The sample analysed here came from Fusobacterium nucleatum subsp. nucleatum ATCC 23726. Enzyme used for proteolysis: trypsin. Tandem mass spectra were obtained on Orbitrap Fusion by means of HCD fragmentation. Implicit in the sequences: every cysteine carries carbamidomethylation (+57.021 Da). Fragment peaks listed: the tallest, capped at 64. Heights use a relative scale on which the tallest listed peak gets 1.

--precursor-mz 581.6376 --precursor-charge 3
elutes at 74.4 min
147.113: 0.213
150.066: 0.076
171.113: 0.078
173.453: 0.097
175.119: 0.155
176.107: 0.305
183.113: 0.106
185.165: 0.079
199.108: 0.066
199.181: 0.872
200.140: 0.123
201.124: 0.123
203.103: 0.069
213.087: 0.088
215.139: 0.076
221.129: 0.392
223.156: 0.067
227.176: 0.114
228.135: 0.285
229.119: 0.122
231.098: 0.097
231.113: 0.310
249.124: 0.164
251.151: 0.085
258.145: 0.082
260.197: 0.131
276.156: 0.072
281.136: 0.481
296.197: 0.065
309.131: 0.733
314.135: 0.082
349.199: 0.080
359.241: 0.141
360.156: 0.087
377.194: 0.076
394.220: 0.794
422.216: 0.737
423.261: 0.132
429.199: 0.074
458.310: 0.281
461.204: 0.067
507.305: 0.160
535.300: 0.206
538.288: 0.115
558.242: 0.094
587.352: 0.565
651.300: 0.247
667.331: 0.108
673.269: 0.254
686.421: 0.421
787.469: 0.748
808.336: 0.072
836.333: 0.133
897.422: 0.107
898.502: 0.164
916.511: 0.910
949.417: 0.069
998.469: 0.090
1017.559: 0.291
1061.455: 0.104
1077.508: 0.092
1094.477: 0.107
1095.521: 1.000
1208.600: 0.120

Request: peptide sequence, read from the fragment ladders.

Precursor: m/z 581.6376; charge: 3+; neutral mass: 1741.891 Da.

With water plus a proton (19.018) as the starting point, the y ladder from the C-terminus reads:
y1 147.113: +128.095 = K
y2 260.197: +113.084 = L/I
y3 423.261: +163.064 = Y
y4 538.288: +115.027 = D
y5 667.331: +129.043 = E
y7 897.422: +230.091 = a gap that may be E + T, or M + V (this step gives no order)
y8 998.469: +101.047 = T
y9 1095.521: +97.052 = P
y10 1208.600: +113.079 = L/I
The whole peptide (MH+) lies 534.30 above the last y ion, matching an unread stretch

The b-ion series, read from the N-terminus, with a start of 1.007 (one proton):
b2 227.176: +226.169 = a mass that would fit L/I + L/I
b? 535.300: +308.124 = an unread stretch

What the steps support is <226.169><308.124>LPT<230.091>EDYLK; they leave the rest open. Mass does not tell L from I, so L stands for either.

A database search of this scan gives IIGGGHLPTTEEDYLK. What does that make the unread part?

The gap of 226.169 is II, calculated 226.168.
The gap of 308.124 is GGGH, calculated 308.123.
The gap of 230.091 is TE, calculated 230.090.
Total: 1741.889 Da calculated, 1741.891 Da from the precursor.

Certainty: 99%
Fragment matches: 147.11 y1; 260.20 y2; 423.26 y3; 538.29 y4; 667.33 y5; 897.42 y7; 998.47 y8; 1095.52 y9; 1208.60 y10; 227.18 b2; 535.30 b6; 1077.51 y9-H2O; 199.18 a2; 507.31 a6; 228.14 int IGG; 309.13 int GGGH; 429.20 int PTTE; 558.24 int PTTEE; 673.27 int PTTEED